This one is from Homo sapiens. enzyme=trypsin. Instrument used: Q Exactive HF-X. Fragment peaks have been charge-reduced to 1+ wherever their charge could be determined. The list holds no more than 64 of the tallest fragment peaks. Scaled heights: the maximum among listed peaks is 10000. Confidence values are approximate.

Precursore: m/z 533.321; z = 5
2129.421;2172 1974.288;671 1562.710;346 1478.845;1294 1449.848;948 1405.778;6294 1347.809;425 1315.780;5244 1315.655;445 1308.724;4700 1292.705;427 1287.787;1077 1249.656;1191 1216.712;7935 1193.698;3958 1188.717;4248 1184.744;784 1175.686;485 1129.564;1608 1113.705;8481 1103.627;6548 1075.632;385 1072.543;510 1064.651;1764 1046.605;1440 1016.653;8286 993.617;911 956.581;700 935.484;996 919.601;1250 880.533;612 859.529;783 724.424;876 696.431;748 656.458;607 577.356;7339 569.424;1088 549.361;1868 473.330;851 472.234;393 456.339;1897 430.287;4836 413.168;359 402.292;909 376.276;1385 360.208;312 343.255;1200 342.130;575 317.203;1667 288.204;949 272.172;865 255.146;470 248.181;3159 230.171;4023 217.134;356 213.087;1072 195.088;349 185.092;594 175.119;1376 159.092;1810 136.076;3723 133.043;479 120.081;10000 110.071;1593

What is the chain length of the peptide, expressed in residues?
Residues: 16.

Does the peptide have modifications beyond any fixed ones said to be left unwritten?
Yes, the following: a TMT 6/10/11-plex tag on the N-terminus, a TMT 6/10/11-plex tag on K3, a TMT 6/10/11-plex tag on K14 and a TMT 6/10/11-plex tag on K16.

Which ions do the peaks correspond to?
- immonium Y, 136.076
- immonium W, 159.092
- whole tag, 230.171
- b1, 317.203
- y1, 376.276
- y4, 919.601
- y5, 1016.653
- b5, 1046.605
- a6, 1075.632
- b6, 1103.627
- y6, 1113.705
- y7, 1184.744
- a7, 1188.717
- b7, 1216.712
- a8, 1287.787
- b8, 1315.780
- y8, 1347.809
- b9, 1478.845

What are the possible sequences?
[+229.1629]-SGK[+229.1629]WEGLVYAPPGK[+229.1629]EK[+229.1629] [0.99]

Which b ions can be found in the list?
b1, b5, b6, b7, b8 and b9.

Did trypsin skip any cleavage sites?
2 left uncut: after K3 and K14.

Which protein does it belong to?
Thyroid hormone receptor-associated protein 3 (THRAP3, Q9Y2W1), residues 468 to 483.

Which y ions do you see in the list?
y1, y4, y5, y6, y7 and y8.